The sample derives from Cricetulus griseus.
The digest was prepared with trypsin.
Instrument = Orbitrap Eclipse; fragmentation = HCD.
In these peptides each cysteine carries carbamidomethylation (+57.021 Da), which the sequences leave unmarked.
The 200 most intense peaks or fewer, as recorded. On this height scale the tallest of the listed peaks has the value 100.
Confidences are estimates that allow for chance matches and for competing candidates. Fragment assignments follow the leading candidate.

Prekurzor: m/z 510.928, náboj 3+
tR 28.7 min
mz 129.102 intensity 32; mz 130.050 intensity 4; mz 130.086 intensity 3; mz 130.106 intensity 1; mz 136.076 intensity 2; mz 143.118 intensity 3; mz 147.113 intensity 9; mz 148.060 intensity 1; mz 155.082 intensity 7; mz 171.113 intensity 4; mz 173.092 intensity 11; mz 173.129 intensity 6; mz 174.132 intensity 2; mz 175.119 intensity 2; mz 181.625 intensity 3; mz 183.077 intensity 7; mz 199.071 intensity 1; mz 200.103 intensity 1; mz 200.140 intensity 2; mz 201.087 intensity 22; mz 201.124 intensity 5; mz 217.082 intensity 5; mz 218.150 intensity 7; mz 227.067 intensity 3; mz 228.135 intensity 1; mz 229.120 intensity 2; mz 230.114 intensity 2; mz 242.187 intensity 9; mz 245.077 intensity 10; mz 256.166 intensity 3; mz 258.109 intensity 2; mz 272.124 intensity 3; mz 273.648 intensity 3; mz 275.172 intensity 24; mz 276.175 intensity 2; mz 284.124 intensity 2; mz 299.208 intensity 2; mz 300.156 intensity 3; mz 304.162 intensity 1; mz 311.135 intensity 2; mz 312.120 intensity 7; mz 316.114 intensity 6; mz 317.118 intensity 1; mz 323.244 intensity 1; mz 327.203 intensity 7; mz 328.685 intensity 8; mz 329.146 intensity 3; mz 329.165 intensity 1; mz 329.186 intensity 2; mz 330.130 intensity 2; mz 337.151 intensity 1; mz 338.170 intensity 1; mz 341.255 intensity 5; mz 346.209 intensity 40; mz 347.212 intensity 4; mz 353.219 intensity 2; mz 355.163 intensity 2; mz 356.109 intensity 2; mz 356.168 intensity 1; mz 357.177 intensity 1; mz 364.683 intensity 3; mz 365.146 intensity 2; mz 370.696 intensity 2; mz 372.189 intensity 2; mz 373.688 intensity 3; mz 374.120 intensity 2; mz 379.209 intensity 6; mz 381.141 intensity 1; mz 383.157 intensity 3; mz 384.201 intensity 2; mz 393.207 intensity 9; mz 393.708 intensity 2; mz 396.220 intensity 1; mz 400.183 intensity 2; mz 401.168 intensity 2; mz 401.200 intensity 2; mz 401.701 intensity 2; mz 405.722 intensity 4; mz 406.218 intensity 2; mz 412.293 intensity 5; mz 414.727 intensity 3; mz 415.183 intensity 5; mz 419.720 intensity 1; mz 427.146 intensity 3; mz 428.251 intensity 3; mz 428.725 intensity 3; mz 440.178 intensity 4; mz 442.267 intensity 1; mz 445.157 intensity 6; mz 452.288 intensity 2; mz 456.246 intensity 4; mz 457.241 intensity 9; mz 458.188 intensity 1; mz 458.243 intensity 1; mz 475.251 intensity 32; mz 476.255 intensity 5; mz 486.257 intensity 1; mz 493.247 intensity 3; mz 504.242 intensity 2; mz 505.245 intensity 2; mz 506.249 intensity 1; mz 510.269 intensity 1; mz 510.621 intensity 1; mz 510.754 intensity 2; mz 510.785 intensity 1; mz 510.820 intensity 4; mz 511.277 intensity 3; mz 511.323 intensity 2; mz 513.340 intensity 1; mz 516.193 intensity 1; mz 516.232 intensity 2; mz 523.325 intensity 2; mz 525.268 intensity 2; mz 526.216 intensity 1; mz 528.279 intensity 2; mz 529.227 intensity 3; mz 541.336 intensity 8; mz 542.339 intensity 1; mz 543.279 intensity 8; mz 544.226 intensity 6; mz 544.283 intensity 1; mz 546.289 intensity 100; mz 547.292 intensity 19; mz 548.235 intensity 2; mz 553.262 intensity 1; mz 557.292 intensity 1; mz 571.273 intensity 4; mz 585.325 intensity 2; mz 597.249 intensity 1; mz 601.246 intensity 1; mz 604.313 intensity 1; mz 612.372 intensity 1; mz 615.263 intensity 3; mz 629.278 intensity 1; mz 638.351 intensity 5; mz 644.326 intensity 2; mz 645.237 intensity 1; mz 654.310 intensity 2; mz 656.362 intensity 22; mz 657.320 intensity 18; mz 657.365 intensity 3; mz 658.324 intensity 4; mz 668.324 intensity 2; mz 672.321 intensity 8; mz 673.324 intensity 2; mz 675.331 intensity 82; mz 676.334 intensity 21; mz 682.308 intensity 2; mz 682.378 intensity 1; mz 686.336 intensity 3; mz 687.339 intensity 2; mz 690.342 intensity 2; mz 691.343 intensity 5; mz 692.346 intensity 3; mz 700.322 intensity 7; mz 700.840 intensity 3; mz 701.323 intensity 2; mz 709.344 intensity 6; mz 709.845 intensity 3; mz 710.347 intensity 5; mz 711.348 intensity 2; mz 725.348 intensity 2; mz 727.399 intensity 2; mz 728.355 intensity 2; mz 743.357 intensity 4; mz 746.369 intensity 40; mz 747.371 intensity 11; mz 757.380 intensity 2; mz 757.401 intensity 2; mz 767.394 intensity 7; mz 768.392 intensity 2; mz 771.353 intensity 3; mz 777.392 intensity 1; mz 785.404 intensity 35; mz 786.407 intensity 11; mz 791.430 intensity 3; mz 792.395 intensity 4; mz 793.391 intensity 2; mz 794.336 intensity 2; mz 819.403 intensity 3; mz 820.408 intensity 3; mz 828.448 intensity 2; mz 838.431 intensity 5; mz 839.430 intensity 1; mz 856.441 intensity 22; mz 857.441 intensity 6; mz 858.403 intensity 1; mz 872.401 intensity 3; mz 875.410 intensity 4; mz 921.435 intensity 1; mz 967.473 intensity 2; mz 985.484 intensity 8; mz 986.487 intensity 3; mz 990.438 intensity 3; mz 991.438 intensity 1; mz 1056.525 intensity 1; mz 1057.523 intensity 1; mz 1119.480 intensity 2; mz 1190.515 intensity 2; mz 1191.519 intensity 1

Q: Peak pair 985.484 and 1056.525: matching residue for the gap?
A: The observed gap, 71.041, agrees with the residue mass of alanine (A), 71.037.

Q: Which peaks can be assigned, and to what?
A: y1 147.11, y2 218.15, y3 275.17, y4 346.21, y5 475.25, y6 546.29, y6++ 273.65, y7 675.33, y7++ 338.17, y8 746.37, y8++ 373.69, y9 875.41, y10 990.44, y11 1119.48, y12 1190.52, y14++ 709.34, b2 242.19, b3 341.26, b4 412.29, b5 541.34, b6 656.36, b6++ 328.69, b7 785.40, b7++ 393.21, b8 856.44, b8++ 428.73, b9 985.48, b9++ 493.25, b10 1056.53, b13++ 657.32, y1-H2O 129.10, y1-NH3 130.09, y2-H2O 200.14, y2-NH3 201.12, y5-H2O 457.24, y6-H2O 528.28, y7-H2O++ 329.17, y8-H2O 728.36, y8-H2O++ 364.68, b3-H2O 323.24, b5-H2O 523.33, b6-H2O 638.35, b7-H2O 767.39, b7-H2O++ 384.20, b8-H2O 838.43, b8-H2O++ 419.72, b9-H2O 967.47, a5 513.34, a8 828.45, int(VA-CO) 143.12, int(VA) 171.11, int(AE-CO) 173.09, int(AE-H2O) 183.08, int(AGA) 200.10, int(AE) 201.09, int(ED-CO) 217.08, int(ED-H2O) 227.07, int(ED) 245.08, int(EAG) 258.11, int(AEA) 272.12, int(KVA) 299.21, int(VAE) 300.16, int(EAE-H2O) 312.12, int(AED) 316.11, int(AEAG) 329.15, int(EAE) 330.13, int(EDE-H2O) 356.11, int(EDE) 374.12, int(EAEA) 401.17, int(VAED) 415.18, int(KVAE) 428.25, int(AEDE) 445.16, y1-H2O isotope 130.11, y3 isotope 276.18, int(AED) isotope 317.12, b6++ isotope 329.19, y4 isotope 347.21, b7++ isotope 393.71, y5-H2O isotope 458.24, y5 isotope 476.26, b5 isotope 542.34, y6 isotope 547.29, b6 isotope 657.37, y7 isotope 676.33, y14++ isotope 709.85, y14++ 2nd isotope 710.35, y8 isotope 747.37, b7-H2O isotope 768.39, b7 isotope 786.41, b8-H2O isotope 839.43, b8 isotope 857.44, b9 isotope 986.49, y10 isotope 991.44, b10 isotope 1057.52, y12 isotope 1191.52

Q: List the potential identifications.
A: {"IKVAEDEAEAEAGAK": "secure"}

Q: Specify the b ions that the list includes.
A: b2, b3, b4, b5, b6, b7, b8, b9, b10 and b13.

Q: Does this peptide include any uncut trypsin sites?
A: 1 missed, following K2.